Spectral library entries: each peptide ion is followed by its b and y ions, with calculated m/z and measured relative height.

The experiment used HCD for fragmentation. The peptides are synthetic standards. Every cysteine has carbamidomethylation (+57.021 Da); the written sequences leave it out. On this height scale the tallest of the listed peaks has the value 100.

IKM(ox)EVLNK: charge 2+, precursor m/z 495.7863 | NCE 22
BEGIN PEAKS
147.113	12 [y1]
242.186	40 [b2]
261.156	12 [y2]
374.240	9 [y3]
389.222	7 [b3]
439.244	57 [y7++]
473.308	7 [y4]
518.264	6 [b4]
602.351	15 [y5]
617.333	7 [b5]
730.417	12 [b6]
749.386	100 [y6]
844.460	12 [b7]
877.481	7 [y7]
END PEAKS

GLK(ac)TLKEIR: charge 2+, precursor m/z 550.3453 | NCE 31
BEGIN PEAKS
171.113	12 [b2]
175.119	15 [y1]
288.203	53 [y2]
341.218	36 [b3]
380.240	4 [y6++]
417.246	17 [y3]
442.266	11 [b4]
465.293	88 [y7++]
521.835	13 [y8++]
545.341	33 [y4]
555.350	4 [b5]
658.425	38 [y5]
759.472	100 [y6]
812.488	23 [b7]
925.572	5 [b8]
929.578	42 [y7]
END PEAKS

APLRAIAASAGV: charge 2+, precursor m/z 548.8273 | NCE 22
BEGIN PEAKS
118.086	15 [y1]
169.097	2 [b2]
175.108	83 [y2]
246.145	40 [y3]
282.181	1 [b3]
311.705	1 [b6++]
333.177	42 [y4]
347.224	4 [b7++]
382.742	8 [b8++]
404.214	21 [y5]
426.259	39 [b9++]
438.282	3 [b4]
461.777	50 [b10++]
475.251	24 [y6]
490.288	100 [b11++]
509.319	3 [b5]
513.309	7 [y11++]
588.335	2 [y7]
622.404	35 [b6]
693.441	29 [b7]
764.478	53 [b8]
815.473	2 [y9]
851.510	45 [b9]
922.547	64 [b10]
928.557	2 [y10]
979.568	29 [b11]
END PEAKS

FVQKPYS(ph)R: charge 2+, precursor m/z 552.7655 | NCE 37
BEGIN PEAKS
175.119	46 [y1]
247.144	100 [b2]
375.203	44 [b3]
602.233	8 [y4]
END PEAKS

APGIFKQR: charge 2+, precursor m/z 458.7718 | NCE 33
BEGIN PEAKS
169.097	11 [b2]
175.119	22 [y1]
226.119	16 [b3]
289.674	3 [y4++]
303.178	9 [y2]
339.203	4 [b4]
346.216	4 [y5++]
374.727	13 [y6++]
423.253	100 [y7++]
431.272	17 [y3]
578.341	62 [y4]
691.425	16 [y5]
748.446	81 [y6]
845.499	9 [y7]
END PEAKS

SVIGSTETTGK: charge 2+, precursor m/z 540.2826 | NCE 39
BEGIN PEAKS
147.113	7 [y1]
187.108	63 [b2]
204.134	20 [y2]
300.192	2 [b3]
305.182	36 [y3]
406.230	41 [y4]
535.272	16 [y5]
636.320	15 [y6]
723.352	26 [y7]
780.373	100 [y8]
876.431	3 [b9]
893.457	36 [y9]
END PEAKS

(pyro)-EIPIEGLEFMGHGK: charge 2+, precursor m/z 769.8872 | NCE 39
BEGIN PEAKS
147.113	11 [y1]
204.134	46 [y2]
225.123	19 [b2]
322.176	83 [b3]
341.193	100 [y3]
398.215	99 [y4]
435.260	11 [b4]
529.255	58 [y5]
564.303	3 [b5]
621.324	9 [b6]
657.829	4 [y12++]
676.324	57 [y6]
805.366	40 [y7]
918.450	14 [y8]
975.472	76 [y9]
1104.514	70 [y10]
1217.598	24 [y11]
1314.651	4 [y12]
END PEAKS

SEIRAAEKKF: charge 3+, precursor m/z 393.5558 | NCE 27
BEGIN PEAKS
166.086	4 [y1]
217.082	16 [b2]
243.637	2 [b4++]
294.181	9 [y2]
422.276	5 [y3]
425.251	8 [y7++]
481.793	100 [y8++]
486.267	1 [b4]
507.291	5 [b9++]
546.314	29 [y9++]
551.319	3 [y4]
557.304	2 [b5]
628.341	1 [b6]
693.393	1 [y6]
757.384	2 [b7]
885.479	2 [b8]
END PEAKS